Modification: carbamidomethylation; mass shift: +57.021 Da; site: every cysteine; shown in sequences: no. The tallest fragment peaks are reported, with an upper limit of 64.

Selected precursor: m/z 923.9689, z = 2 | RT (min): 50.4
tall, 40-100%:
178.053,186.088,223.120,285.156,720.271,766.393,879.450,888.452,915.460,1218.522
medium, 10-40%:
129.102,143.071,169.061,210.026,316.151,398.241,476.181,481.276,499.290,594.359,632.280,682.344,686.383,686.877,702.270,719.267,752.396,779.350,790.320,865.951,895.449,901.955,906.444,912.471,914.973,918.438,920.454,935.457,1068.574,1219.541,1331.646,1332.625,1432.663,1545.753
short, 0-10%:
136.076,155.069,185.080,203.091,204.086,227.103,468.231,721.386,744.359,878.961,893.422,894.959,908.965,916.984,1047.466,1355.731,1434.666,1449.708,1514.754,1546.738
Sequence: GQVITIGNERFRCPEA, high, 99%
Calculated mass: 1845.9156 Da
Precursor error: +4.2 ppm
Intensity explained: 50%
Neutral mass: 1845.923 Da
Order not shown by the fragments: I6-E9, P14-E15
Interpreted peaks: y3 316.151; y4 476.181; y5 632.280; y6 779.350; y7 935.457; y12 1449.708; y15^2 895.449; b2 186.088; b3 285.156; b4 398.241; b5 499.290; b9 912.471; b10 1068.574; b12^2 686.383; b13^2 766.393; b15^2 879.450; y7-NH3 918.438; y8-NH3 1047.466; y10-NH3 1218.522; y12-NH3 1432.663; y13-NH3 1545.753; b2-NH3 169.061; b5-H2O 481.276; b6-H2O 594.359; b13-NH3 1514.754; precursor-H2O^2 914.973; precursor-NH3^2 915.460; int. PE 227.103

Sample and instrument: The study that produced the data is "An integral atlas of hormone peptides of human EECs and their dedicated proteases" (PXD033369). The biological material was derived from Homo sapiens. Sample details: genotype: wild type. Was there a digestion step? No, the peptides were measured without protease treatment. Acquired on Orbitrap Exploris 480.